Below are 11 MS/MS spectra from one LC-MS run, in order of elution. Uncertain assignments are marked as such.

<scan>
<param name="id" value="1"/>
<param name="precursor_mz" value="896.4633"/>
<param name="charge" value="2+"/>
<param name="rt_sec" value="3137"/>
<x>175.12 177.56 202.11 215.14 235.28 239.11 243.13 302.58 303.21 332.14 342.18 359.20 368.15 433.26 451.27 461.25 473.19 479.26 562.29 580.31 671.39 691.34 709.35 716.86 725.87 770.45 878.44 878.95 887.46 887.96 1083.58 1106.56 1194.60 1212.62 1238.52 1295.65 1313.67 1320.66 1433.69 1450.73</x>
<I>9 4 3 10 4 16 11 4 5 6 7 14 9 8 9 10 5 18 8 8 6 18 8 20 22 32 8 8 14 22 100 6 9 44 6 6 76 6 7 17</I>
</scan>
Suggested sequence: ELVHTEPTDVAQLPSR - secure, 99%
Formula: C77H126N22O27 | Precursor mass error: -2.4 ppm | Share of listed intensity explained: 89% | Organism: Homo sapiens | Precursor neutral mass: 1790.912 Da | Specificity: one end was not made by the enzyme | Residues whose order the peaks leave open: E1-L2, P7-D9, A11-Q12, P14-S15
Identified fragments: 175.12: y1, 359.20: y3, 671.39: y6, 770.45: y7, 1083.58: y10, 1212.62: y11, 1313.67: y12, 1450.73: y13, 725.87: y13²⁺, 243.13: b2, 479.26: b4, 580.31: b5, 709.35: b6, 1320.66: b12, 342.18: y3-NH3, 1194.60: y11-H2O, 1295.65: y12-H2O, 1433.69: y13-NH3, 716.86: y13-H2O²⁺, 461.25: b4-H2O, 562.29: b5-H2O, 691.34: b6-H2O, 215.14: a2, 451.27: a4, 887.46: p-H2O²⁺, 887.96: p-NH3²⁺, 239.11: int. HT, 368.15: int. HTE

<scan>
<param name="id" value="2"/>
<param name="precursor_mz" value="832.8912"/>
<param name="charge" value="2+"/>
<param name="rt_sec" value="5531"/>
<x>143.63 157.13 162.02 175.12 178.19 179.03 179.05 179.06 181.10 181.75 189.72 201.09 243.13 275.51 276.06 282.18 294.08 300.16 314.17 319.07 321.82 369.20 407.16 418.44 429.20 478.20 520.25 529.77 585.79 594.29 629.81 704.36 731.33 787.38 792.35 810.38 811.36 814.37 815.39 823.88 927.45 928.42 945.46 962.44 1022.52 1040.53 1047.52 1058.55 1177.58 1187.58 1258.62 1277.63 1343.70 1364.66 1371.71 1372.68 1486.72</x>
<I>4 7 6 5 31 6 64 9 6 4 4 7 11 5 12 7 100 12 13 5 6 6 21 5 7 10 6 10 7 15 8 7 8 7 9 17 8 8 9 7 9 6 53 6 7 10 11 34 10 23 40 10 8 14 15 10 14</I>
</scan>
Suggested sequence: KDGNASGTTLLEALDC[Carbamidomethyl] - secure, 99%
Formula: C67H113N19O28S | Precursor mass error: -2.7 ppm | Share of listed intensity explained: 70% | Precursor neutral mass: 1663.768 Da | Specificity: one end was not made by the enzyme | Residues whose order the peaks leave open: K1-G3, N4-T8, T9-L10
Identified fragments: 179.05: y1, 294.08: y2, 407.16: y3, 478.20: y4, 1364.66: y13, 731.33: b8, 945.46: b10, 1058.55: b11, 529.77: b11²⁺, 1187.58: b12, 594.29: b12²⁺, 1258.62: b13, 629.81: b13²⁺, 1371.71: b14, 1486.72: b15, 276.06: y2-H2O, 815.39: y7-H2O, 814.37: b9-H2O, 927.45: b10-H2O, 928.42: b10-NH3, 1040.53: b11-H2O, 585.79: b12-NH3²⁺, 823.88: p-H2O²⁺, 201.09: int. EA, 243.13: int. LE, 300.16: int. ALD, 314.17: int. LEA, 429.20: int. EALD

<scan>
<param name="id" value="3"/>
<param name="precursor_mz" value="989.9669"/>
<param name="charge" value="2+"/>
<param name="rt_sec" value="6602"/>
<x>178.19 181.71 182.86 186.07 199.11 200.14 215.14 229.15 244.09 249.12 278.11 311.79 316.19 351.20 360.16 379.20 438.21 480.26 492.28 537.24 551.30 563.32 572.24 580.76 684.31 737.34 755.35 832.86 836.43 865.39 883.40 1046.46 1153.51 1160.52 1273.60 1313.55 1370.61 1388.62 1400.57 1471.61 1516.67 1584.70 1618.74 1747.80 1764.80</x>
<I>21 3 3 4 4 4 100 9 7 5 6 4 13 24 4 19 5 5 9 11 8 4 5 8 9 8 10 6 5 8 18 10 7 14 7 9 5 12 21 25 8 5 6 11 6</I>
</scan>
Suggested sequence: EGAAHAFAQYNLDQFTPV - secure, 99%
Formula: C90H127N23O28 | Precursor mass error: -1.4 ppm | Share of listed intensity explained: 57% | Organism: Homo sapiens | Precursor neutral mass: 1977.919 Da | Specificity: one end was not made by the enzyme | Residues whose order the peaks leave open: E1-A6, P17-V18
Identified fragments: 215.14: y2, 316.19: y3, 537.24: b6, 684.31: b7, 755.35: b8, 883.40: b9, 1046.46: b10, 1160.52: b11, 580.76: b11²⁺, 1273.60: b12, 1388.62: b13, 1516.67: b14, 1764.80: b16, 737.34: b8-H2O, 865.39: b9-H2O, 572.24: b11-NH3²⁺, 1370.61: b13-H2O, 1747.80: b16-NH3, 199.11: int. TP, 244.09: int. DQ, 249.12: int. FT, 278.11: int. YN

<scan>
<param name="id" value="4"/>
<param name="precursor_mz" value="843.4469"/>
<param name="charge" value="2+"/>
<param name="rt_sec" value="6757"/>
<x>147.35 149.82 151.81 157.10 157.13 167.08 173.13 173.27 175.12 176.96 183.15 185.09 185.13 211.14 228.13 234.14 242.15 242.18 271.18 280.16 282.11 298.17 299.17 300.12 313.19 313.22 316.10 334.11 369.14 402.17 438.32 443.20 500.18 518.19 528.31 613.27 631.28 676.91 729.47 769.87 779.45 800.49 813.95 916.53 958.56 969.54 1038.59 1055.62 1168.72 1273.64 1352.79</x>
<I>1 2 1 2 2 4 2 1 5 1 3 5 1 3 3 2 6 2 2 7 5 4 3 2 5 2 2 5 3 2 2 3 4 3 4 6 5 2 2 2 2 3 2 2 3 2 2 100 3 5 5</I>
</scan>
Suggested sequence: MSDPSIPSAATLINIR - probable, 90%
Formula: C72H124N20O24S | Precursor mass error: -1.5 ppm | Share of listed intensity explained: 78% | Precursor neutral mass: 1684.879 Da | Specificity: one end was not made by the enzyme | Residues whose order the peaks leave open: M1-D3, P4-S5, S8-A9, T11-I15
Identified fragments: 175.12: y1, 729.47: y6, 800.49: y7, 958.56: y9, 1055.62: y10, 528.31: y10²⁺, 1168.72: y11, 1352.79: y13, 676.91: y13²⁺, 334.11: b3, 518.19: b5, 631.28: b6, 271.18: y2-NH3, 1038.59: y10-NH3, 316.10: b3-H2O, 500.18: b5-H2O, 613.27: b6-H2O, 157.10: int. PS-CO, 167.08: int. PS-H2O, 183.15: int. IP-CO, 185.09: int. PS, 211.14: int. IP, 228.13: int. IN, 280.16: int. PSI-H2O, 282.11: int. SDP-H2O, 298.17: int. PSI, 300.12: int. SDP

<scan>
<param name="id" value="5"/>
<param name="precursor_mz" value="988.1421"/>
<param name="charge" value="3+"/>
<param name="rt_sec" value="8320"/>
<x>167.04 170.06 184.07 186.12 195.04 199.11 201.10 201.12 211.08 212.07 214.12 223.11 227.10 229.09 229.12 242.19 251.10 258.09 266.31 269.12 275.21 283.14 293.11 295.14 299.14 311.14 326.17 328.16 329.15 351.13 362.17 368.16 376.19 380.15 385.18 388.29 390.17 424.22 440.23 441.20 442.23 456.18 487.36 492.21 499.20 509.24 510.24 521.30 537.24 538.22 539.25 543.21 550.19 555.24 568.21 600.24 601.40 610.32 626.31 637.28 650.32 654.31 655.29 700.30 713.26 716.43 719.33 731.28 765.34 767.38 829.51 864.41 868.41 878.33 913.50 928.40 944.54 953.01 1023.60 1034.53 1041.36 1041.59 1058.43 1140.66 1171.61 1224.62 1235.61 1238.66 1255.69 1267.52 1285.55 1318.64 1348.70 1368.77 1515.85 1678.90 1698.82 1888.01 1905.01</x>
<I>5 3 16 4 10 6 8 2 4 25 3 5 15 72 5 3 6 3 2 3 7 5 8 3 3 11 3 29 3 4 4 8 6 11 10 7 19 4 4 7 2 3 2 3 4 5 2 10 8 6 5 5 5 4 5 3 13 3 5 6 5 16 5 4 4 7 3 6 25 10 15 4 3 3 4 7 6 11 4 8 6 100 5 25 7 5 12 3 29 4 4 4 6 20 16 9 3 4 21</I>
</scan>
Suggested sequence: NNVGMSYEYPEYFLDVPDLDNVIKK - secure, 99%
Formula: C135H200N30O43S | Precursor mass error: -2.1 ppm | Share of listed intensity explained: 75% | Organism: Homo sapiens | Precursor neutral mass: 2961.404 Da | Specificity: one end was not made by the enzyme | Residues whose order the peaks leave open: M5-E8, P10-E11
Identified fragments: 275.21: y2, 388.29: y3, 487.36: y4, 601.40: y5, 716.43: y6, 829.51: y7, 944.54: y8, 1041.59: y9, 521.30: y9²⁺, 1140.66: y10, 1255.69: y11, 1368.77: y12, 1515.85: y13, 1678.90: y14, 1905.01: y16, 953.01: y16²⁺, 1034.53: y17²⁺, 229.09: b2, 328.16: b3, 385.18: b4, 1058.43: b9, 1238.66: y11-NH3, 211.08: b2-H2O, 212.07: b2-NH3, 311.14: b3-NH3, 368.16: b4-NH3, 499.20: b5-NH3, 878.33: b8-NH3, 201.10: a2, 186.12: int. NV-CO, 199.11: int. PE-CO, 214.12: int. NV, 223.11: int. SY-CO, 227.10: int. PE, 229.12: int. LD, 242.19: int. IK, 251.10: int. SY, 293.11: int. YE, 326.17: int. PDL, 376.19: int. FLD, 380.15: int. SYE, 390.17: int. EYP, 424.22: int. YFL, 441.20: int. PDLD, 442.23: int. LDNV, 456.18: int. YEY, 537.24: int. PEYF, 539.25: int. YFLD, 543.21: int. SYEY, 555.24: int. PDLDN, 650.32: int. PEYFL, 654.31: int. PDLDNV, 765.34: int. PEYFLD

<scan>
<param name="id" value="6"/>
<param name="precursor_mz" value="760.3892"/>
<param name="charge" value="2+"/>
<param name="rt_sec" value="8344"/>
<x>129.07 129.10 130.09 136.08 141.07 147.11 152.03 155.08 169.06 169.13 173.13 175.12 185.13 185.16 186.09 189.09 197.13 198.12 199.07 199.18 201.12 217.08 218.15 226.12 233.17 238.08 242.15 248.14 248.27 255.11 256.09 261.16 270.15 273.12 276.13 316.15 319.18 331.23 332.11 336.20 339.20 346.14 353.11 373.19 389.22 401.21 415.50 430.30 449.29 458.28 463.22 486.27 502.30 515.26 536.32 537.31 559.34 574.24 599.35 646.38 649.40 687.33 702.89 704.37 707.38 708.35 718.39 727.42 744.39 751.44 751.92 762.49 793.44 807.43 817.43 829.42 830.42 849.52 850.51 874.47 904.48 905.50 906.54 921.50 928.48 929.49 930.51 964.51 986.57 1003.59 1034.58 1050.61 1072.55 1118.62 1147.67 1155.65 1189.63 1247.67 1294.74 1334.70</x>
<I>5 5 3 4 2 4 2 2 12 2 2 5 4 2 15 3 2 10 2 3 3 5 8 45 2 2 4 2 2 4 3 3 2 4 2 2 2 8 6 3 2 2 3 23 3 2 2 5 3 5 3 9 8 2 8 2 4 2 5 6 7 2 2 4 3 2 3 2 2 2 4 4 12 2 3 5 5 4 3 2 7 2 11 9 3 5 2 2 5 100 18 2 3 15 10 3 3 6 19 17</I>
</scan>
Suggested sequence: GQSEDPGSLLSLFR[Methyl] - uncertain, 50%
Precursor neutral mass: 1518.764 Da
Identified fragments: 336.20: y2, 449.29: y3, 536.32: y4, 649.40: y5, 762.49: y6, 849.52: y7, 906.54: y8, 1003.59: y9, 502.30: y9²⁺, 1118.62: y10, 1247.67: y11, 1334.70: y12, 186.09: b2, 273.12: b3, 319.18: y2-NH3, 986.57: y9-NH3, 169.06: b2-NH3, 255.11: b3-H2O, 256.09: b3-NH3, 332.11: int. SED

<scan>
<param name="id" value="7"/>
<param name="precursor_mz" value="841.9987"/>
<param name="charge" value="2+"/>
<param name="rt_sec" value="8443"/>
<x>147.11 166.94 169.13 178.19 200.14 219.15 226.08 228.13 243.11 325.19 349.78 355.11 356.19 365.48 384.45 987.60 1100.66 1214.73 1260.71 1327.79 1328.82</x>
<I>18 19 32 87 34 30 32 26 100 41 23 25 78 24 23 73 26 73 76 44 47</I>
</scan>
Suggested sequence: NQLLNIFVRPSLVAV - probable, 90%
Formula: C78H131N21O20 | Precursor mass error: -3.0 ppm | Share of listed intensity explained: 52% | Organism: Homo sapiens | Precursor neutral mass: 1681.983 Da | Specificity: one end was not made by the enzyme | Residues whose order the peaks leave open: N1-Q2, F7-V15
Identified fragments: 987.60: y9, 1100.66: y10, 1214.73: y11, 1327.79: y12, 243.11: b2, 356.19: b3, 226.08: b2-NH3, 200.14: int. LN-CO, 228.13: int. LN

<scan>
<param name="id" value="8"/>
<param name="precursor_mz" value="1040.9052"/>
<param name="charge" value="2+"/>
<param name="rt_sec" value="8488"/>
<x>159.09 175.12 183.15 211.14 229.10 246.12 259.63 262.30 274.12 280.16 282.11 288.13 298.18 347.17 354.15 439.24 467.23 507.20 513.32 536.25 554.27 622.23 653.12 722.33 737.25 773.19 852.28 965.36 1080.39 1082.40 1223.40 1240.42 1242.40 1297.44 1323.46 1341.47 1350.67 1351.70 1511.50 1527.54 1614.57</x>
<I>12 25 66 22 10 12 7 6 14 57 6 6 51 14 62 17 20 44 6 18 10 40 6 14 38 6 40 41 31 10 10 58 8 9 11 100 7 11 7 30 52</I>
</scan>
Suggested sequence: C[Pyro-carbamidomethyl]IPISWTC[Carbamidomethyl]DLDDDC[Carbamidomethyl]GDR - favoured, 70%
Precursor neutral mass: 2079.796 Da
Identified fragments: 175.12: y1, 347.17: y3, 507.20: y4, 622.23: y5, 737.25: y6, 852.28: y7, 965.36: y8, 1080.39: y9, 1240.42: y10, 1341.47: y11, 1527.54: y12, 1614.57: y13, 354.15: b3, 467.23: b4, 554.27: b5, 1223.40: y10-NH3, 1323.46: y11-H2O, 536.25: b5-H2O, 722.33: b6-H2O, 229.10: a2, 439.24: a4, 183.15: int. IP-CO, 211.14: int. IP, 246.12: int. SW-CO, 274.12: int. SW, 280.16: int. PIS-H2O, 298.18: int. PIS, 159.09: immonium W

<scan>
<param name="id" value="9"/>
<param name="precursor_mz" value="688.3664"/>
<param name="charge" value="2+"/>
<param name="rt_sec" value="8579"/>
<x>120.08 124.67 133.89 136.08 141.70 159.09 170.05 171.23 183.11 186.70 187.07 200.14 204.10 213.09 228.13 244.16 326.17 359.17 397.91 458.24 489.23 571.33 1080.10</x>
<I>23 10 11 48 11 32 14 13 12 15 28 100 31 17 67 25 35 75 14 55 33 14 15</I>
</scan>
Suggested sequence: NIMVIPDLYLNA - probable, 90%
Formula: C63H102N14O18S | Precursor mass error: -2.5 ppm | Share of listed intensity explained: 70% | Organism: Homo sapiens | Precursor neutral mass: 1374.718 Da | Specificity: one end was not made by the enzyme | Residues whose order the peaks leave open: N1-I2, I5-L10, N11-A12
Identified fragments: 204.10: y2, 228.13: b2, 359.17: b3, 458.24: b4, 187.07: y2-NH3, 200.14: a2, 213.09: int. PD, 326.17: int. IPD, 489.23: int. PDLY, 136.08: immonium Y

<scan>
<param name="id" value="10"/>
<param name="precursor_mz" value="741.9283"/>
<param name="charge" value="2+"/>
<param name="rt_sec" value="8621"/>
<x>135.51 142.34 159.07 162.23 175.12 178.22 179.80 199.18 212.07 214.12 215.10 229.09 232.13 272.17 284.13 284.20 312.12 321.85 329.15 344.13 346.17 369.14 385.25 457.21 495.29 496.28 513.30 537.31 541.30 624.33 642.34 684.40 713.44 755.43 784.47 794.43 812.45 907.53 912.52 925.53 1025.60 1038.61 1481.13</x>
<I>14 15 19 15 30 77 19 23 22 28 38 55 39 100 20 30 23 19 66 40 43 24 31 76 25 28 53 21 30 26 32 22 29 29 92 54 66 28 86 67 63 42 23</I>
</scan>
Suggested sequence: TGLAGLEIGILVNNV - secure, 99%
Formula: C66H115N17O21 | Precursor mass error: -2.2 ppm | Share of listed intensity explained: 43% | Organism: Homo sapiens | Precursor neutral mass: 1481.842 Da | Specificity: one end was not made by the enzyme | Residues whose order the peaks leave open: T1-G2, L3-L6, N14-V15
Identified fragments: 232.13: y2, 346.17: y3, 159.07: b2, 513.30: b6, 642.34: b7, 755.43: b8, 812.45: b9, 925.53: b10, 1038.61: b11, 214.12: y2-H2O, 215.10: y2-NH3, 329.15: y3-NH3, 541.30: y5-NH3, 495.29: b6-H2O, 624.33: b7-H2O, 794.43: b9-H2O, 907.53: b10-H2O, 284.20: int. IGI

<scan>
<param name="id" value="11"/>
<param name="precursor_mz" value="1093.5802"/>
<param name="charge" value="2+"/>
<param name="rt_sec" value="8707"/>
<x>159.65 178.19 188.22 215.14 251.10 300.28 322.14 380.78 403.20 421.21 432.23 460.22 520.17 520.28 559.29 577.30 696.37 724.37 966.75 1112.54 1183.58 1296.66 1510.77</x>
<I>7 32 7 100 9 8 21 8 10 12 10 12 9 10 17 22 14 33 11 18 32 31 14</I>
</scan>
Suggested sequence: SYAVVGVPPDIMGIGPAYAIPV - probable, 90%
Formula: C103H160N22O28S | Precursor mass error: -1.6 ppm | Share of listed intensity explained: 45% | Organism: Homo sapiens | Precursor neutral mass: 2185.146 Da | Specificity: one end was not made by the enzyme | Residues whose order the peaks leave open: S1-Y2, V7-I20, P21-V22
Identified fragments: 215.14: y2, 251.10: b2, 322.14: b3, 421.21: b4, 520.28: b5, 577.30: b6, 403.20: b4-H2O, 559.29: b6-H2O

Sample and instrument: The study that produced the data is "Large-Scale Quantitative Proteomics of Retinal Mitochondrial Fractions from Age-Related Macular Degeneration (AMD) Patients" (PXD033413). This sample is of Homo sapiens origin. Conditions of this sample: material: retinal pigment epithelium, organelle-enriched fraction; clinical group: early AMD (Minnesota Grading System stage 2). Enzyme: trypsin. Spectra from Orbitrap Fusion Lumos.